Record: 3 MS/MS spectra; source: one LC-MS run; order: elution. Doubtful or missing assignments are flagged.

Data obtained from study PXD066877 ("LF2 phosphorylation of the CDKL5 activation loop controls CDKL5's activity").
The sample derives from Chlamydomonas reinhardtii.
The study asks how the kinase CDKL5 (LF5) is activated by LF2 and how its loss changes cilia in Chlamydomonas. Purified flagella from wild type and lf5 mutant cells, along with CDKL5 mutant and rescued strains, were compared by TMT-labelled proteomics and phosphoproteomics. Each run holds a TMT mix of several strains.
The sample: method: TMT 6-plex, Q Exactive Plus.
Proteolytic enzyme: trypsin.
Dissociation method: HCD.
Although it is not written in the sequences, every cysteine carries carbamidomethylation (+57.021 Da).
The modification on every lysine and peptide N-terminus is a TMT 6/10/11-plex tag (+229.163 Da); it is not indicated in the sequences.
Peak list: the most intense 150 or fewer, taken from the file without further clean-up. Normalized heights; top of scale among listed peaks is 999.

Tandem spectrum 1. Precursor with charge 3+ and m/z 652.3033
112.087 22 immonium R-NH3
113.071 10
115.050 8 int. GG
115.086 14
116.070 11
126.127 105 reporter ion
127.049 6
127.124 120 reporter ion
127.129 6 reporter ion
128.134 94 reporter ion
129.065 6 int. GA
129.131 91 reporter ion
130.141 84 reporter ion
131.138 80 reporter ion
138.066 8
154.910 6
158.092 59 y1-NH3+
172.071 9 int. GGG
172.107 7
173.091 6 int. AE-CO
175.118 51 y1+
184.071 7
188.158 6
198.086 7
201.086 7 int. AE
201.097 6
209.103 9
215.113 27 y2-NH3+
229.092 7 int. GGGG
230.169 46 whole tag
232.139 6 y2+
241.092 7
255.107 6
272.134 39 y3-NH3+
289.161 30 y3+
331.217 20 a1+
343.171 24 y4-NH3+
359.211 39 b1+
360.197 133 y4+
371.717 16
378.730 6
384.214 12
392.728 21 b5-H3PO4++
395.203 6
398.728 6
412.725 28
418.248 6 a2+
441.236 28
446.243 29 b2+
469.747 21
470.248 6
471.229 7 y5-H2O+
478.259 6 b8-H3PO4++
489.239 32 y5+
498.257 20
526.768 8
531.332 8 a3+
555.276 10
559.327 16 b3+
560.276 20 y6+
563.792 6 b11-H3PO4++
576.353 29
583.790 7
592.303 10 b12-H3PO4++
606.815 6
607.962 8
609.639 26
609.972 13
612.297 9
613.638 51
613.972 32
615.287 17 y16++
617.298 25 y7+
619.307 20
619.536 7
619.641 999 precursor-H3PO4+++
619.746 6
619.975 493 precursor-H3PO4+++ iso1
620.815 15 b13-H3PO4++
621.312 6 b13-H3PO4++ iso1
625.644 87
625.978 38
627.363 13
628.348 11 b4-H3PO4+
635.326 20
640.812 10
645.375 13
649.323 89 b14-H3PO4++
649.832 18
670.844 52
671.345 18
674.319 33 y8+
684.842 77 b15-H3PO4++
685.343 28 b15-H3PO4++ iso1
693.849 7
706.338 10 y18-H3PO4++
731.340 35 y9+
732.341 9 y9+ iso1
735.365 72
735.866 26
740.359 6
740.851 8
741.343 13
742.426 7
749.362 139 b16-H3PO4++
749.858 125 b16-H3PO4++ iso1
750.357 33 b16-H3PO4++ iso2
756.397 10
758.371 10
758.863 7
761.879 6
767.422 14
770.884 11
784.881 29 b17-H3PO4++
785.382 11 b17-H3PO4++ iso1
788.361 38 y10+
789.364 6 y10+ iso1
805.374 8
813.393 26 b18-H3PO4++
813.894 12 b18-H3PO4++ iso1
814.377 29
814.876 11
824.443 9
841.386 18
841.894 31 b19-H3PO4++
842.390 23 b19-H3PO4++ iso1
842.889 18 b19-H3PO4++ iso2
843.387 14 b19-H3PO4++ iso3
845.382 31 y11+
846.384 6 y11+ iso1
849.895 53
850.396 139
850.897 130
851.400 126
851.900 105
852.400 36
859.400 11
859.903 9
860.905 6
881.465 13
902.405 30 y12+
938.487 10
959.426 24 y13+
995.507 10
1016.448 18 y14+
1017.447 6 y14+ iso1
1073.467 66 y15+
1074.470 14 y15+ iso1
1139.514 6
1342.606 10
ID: ESLS(ph)RGGGGGGGGGAEAGGR
ID confidence: 99%
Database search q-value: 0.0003

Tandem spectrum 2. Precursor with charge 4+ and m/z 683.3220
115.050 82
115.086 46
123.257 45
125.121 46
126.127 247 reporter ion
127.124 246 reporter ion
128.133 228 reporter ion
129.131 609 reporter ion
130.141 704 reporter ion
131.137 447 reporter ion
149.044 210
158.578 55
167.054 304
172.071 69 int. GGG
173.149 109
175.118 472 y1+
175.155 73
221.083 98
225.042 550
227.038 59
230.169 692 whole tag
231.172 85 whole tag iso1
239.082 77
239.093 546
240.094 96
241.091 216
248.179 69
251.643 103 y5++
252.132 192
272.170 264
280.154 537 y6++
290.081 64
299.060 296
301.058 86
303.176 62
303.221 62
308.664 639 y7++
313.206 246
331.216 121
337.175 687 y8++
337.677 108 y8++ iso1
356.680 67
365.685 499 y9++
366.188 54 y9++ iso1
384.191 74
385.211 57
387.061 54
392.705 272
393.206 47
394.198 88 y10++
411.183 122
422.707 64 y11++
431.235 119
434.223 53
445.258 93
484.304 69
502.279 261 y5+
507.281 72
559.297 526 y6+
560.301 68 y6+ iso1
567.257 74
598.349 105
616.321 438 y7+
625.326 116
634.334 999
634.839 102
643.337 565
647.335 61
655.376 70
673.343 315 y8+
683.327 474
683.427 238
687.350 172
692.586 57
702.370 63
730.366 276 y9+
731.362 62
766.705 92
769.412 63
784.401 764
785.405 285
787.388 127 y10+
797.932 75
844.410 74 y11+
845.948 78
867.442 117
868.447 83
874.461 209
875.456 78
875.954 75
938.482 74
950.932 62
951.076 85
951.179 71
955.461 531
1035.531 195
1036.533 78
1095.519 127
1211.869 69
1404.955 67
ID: GAGGT(ph)PT(ph)AAKGGGGGGGGGGGGGGRGGGR
ID confidence: 60%
Alternatives: S(ph)DDAALEVLTAVYGGGGGGGGGGGGGRR via the M+1 peak, 25%
More than one peptide fits the precursor and some of the fragments.

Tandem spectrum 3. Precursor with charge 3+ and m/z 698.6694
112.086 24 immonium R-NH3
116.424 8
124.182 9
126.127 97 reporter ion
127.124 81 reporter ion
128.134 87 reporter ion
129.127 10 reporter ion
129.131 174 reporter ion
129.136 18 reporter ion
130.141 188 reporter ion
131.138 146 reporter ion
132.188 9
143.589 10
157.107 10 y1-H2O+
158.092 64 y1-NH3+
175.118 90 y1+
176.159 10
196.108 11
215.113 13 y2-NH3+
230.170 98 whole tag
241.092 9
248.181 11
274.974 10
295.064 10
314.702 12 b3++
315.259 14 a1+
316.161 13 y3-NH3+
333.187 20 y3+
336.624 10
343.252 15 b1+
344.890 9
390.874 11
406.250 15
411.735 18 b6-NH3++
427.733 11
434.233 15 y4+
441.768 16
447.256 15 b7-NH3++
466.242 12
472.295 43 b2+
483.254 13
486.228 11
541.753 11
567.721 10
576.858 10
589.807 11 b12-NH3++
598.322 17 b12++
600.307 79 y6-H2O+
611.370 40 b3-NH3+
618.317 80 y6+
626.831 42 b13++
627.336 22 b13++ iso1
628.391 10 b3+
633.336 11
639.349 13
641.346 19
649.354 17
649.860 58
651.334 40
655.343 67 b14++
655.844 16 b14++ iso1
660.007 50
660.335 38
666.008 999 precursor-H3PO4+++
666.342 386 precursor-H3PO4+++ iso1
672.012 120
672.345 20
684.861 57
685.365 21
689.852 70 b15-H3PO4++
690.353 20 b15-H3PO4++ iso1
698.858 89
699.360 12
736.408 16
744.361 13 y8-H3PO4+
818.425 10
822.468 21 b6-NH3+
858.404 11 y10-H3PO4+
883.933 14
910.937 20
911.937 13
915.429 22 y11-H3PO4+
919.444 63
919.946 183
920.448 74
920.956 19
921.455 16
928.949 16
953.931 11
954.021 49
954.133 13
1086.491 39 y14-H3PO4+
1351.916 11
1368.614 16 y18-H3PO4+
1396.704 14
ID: LERPGGAGGGGGGGS(ph)PSTTGR
ID confidence: 98%
From protein: Spermatogenesis-associated protein 17 (CHLRE_11g482300v5, A0A2K3D8V0)